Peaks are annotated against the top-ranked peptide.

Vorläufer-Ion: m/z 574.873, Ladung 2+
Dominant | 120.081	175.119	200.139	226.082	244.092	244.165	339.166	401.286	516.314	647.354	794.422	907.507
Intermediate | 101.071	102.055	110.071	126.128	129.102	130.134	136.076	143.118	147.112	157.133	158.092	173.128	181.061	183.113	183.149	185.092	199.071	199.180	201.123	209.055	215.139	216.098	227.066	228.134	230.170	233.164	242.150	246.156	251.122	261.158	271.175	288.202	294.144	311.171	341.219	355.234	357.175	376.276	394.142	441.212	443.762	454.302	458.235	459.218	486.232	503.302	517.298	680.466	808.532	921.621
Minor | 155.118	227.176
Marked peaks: {"147.112": "y1", "244.165": "y2", "454.302": "y4", "680.466": "y6", "808.532": "y7", "921.621": "y8", "228.134": "b2", "341.219": "b3", "129.102": "y1-H2O", "200.139": "a2", "101.071": "immonium Q"}
Peptide: NLLQLLPIPK 0.90
Mods: none
Chemical formula: C55H97N13O13
Monoisotopic mass: 1147.7329 Da
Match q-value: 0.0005
Protein: Ligand-dependent nuclear receptor-interacting factor 1 (LRIF1, Q5T3J3)
Residues: 41-50
Neutral mass: 1147.731 Da
Order not fixed by the main ion series: N1-L2, P7-I8

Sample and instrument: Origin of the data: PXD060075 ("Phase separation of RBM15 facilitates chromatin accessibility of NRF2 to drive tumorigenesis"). The biological material was derived from Homo sapiens. The digestion used trypsin. Spectra were acquired by HCD fragmentation; the instrument was Q Exactive.